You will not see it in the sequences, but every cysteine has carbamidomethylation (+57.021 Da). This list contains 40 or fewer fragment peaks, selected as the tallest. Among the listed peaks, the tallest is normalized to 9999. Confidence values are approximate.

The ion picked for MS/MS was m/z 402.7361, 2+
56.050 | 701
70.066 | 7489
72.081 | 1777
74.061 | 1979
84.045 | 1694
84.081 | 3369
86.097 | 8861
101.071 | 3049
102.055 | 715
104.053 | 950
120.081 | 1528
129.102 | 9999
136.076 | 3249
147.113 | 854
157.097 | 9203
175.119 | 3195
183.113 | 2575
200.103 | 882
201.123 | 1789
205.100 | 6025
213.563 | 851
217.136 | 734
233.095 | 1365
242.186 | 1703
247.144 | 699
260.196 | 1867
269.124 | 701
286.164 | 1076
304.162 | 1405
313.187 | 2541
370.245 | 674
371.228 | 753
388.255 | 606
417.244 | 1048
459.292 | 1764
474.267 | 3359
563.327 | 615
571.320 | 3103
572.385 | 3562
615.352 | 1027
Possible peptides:
- TMLAQLK (prob. 99%)
Elemental formula: C35H65N9O10S | Monoisotopic mass: 803.4575 Da | Intensity explained: 48% | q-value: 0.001 | Observed mass: 803.458 Da | Residues the ladder does not order: T1-M2
Fragment annotation: 147.113 y1, 260.196 y2, 388.255 y3, 459.292 y4, 233.095 b2, 129.102 y1-H2O, 242.186 y2-H2O, 370.245 y3-H2O, 371.228 y3-NH3, 74.061 a1, 205.100 a2, 313.187 internal-LAQ, 84.045 Imm-Q-NH3, 84.081 Imm-K-NH3, 86.097 Imm-L/I, 101.071 Imm-Q, 104.053 Imm-M

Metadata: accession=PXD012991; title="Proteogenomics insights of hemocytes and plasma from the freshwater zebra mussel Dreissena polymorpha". The sample derives from Dreissena polymorpha. Enzymatic digestion was performed using trypsin. The mass spectrometer was Q Exactive.